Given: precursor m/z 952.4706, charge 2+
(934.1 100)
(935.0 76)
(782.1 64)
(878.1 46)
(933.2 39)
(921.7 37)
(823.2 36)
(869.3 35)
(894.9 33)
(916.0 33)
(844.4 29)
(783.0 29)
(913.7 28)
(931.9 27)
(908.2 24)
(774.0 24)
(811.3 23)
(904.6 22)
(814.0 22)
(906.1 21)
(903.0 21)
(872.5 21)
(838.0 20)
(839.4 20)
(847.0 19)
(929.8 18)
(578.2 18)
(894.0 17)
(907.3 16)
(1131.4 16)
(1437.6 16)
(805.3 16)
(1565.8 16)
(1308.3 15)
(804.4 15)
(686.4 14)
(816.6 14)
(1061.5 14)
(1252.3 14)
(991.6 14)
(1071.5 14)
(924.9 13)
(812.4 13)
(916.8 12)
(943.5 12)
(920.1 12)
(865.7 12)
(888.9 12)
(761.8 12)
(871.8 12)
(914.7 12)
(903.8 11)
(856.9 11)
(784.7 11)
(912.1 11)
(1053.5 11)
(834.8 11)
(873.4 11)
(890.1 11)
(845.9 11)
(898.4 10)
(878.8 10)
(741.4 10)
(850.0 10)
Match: LLLQM[Dioxidation]DSSATAYGSTVSK - about even, 40%
Measured neutral mass: 1902.927 Da
Peak labels: 839.4 [y16++] | 578.2 [y6] | 991.6 [b9] | 1071.5 [y11] | 943.5 [precursor-H2O++] | 1053.5 [y11-H2O] | 741.4 [y7]

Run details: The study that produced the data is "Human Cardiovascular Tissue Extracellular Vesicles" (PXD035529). Sample conditions: organism: Homo sapiens; material: carotid artery tissue extracellular vesicles. Peptides were produced with trypsin as the protease. Acquisition details: instrument Orbitrap Fusion Lumos, fragmentation CID. Fragments were measured at unit resolution, so match them within 0.5 m/z.